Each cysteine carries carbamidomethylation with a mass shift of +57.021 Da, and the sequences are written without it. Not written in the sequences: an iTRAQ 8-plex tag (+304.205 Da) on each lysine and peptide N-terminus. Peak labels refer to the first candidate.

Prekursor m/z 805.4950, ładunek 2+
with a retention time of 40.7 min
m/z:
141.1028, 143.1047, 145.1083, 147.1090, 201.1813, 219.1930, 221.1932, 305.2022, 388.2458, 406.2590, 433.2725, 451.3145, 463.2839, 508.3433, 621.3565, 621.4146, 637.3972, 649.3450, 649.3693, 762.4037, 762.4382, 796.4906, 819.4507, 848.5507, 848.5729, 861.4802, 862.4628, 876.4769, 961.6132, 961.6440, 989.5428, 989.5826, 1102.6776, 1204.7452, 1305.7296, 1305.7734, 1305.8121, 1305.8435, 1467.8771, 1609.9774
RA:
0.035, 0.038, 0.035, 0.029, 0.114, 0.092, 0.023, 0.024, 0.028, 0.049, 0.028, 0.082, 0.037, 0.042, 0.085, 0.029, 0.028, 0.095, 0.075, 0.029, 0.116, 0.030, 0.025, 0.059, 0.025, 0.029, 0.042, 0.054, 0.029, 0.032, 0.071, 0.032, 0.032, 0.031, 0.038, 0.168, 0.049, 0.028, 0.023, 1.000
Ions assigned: 762.4382 -> b4; 621.3565 -> a3; 451.3145 -> y1; 649.3693 -> b3; 848.5507 -> y6; 876.4769 -> b6; 406.2590 -> b1; 508.3433 -> y2; 463.2839 -> b2; 961.6440 -> y7; 989.5826 -> b7; 1102.6776 -> b8; 1204.7452 -> y9; 796.4906 -> prec-18^2; 621.4146 -> y3; 819.4507 -> b5
Putative peptide: TGWIGGLLGK (99%)
Modifications: only the fixed ones
Chemical formula: C61[13C]14H124N18[15N]2O18
Calculated monoisotopic mass: 1608.9813 Da
Backbone bonds with an ion: 9 of 9
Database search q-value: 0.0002
Neutral mass: 1608.975 Da
Residues whose order the peaks leave open: none

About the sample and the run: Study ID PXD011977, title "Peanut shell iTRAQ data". The biological material was derived from Arachis hypogaea. Sample details: run type: fraction series; material: shell; extract: high-pH reversed-phase peptide fraction; itraq channels: mixed treatment conditions. Cleaved with trypsin. The instrument in this experiment was TripleTOF 5600.